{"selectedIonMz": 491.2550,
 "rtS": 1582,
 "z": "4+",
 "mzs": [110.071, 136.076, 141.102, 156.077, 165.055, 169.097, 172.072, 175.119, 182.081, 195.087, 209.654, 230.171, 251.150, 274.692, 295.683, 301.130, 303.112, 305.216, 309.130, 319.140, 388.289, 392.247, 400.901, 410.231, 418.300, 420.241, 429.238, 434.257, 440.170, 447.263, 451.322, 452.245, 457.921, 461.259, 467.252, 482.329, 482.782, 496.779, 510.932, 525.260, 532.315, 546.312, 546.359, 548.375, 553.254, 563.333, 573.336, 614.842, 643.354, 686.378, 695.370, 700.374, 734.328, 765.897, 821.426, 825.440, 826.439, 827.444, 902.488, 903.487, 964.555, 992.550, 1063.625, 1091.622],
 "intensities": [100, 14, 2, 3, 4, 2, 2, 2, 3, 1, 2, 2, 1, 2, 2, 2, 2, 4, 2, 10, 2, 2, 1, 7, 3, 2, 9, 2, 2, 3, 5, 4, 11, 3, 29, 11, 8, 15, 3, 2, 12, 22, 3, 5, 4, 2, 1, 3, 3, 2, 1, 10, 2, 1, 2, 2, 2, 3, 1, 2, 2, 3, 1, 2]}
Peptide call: (tmtpro)-ERPAYAVHGNMLHY (confident)
PTMs: a TMTpro tag on the N-terminus; Monoisotopic mass: 1960.9902 Da; Error: +0.3 ppm; Explained intensity: 70%; Bond coverage: 11 of 13; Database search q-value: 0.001; Neutral mass: 1960.991 Da; Specificity: one end was not made by the enzyme; Order not fixed by the main ion series: P3-Y5
Assigned peaks: 110.071 = imm. H, 136.076 = imm. Y, 141.102 = internal PA-CO, 169.097 = internal PA, 172.072 = internal GN, 182.081 = y(1), 195.087 = internal HG, 251.150 = internal LH, 295.683 = b(2)²⁺, 301.130 = y(2)-H2O, 303.112 = internal GNM, 305.216 = intact tag, 309.130 = internal HGN, 319.140 = y(2), 410.231 = b(8)³⁺, 429.238 = b(9)³⁺, 434.257 = b(1), 440.170 = internal HGNM, 461.259 = b(5)²⁺, 467.252 = b(10)³⁺, 496.779 = b(6)²⁺, 510.932 = b(11)³⁺, 546.312 = b(7)²⁺, 573.336 = b(2)-NH3, 614.842 = b(8)²⁺, 643.354 = b(9)²⁺, 700.374 = b(10)²⁺, 734.328 = y(6), 765.897 = b(11)²⁺, 964.555 = a(6), 992.550 = b(6), 1063.625 = a(7), 1091.622 = b(7)

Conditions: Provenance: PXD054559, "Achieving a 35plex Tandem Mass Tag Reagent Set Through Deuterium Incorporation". The biological source of the sample is Homo sapiens. The proteins had been digested by trypsin. Fragmentation was done with HCD.